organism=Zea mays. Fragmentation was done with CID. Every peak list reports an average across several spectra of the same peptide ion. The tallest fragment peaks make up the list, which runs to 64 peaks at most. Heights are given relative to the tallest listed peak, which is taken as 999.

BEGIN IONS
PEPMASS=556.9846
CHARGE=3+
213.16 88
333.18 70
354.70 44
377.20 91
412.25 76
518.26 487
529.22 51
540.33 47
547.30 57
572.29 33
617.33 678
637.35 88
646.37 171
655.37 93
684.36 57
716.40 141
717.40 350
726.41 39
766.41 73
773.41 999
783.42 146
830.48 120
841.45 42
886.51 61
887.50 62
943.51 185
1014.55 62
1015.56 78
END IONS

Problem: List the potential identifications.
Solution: IVVAGAGSAGIGVVNAASR
Probability correct: 99%
Lower-ranked matches: none close

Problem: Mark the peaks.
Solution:
| m/z | ion |
|---|---|
| 773.41 | y8 |
| 617.33 | y6 |
| 518.26 | y5 |
| 943.51 | y10 |
| 783.42 | b10 |
| 716.40 | y7 |
| 655.37 | b8 |
| 637.35 | b8-H2O |
| 213.16 | b2 |
| 1015.56 | y11 M+1 |
| 333.18 | y3 |
| 1014.55 | y11 |
| 886.51 | y9 |
| 726.41 | b9 |

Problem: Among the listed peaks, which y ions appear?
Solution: y3, y5, y6, y7, y8, y9, y10 and y11.

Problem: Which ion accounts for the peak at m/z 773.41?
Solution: Identity of m/z 773.41: y8 - the last 8 residues (GVVNAASR), charge 1+.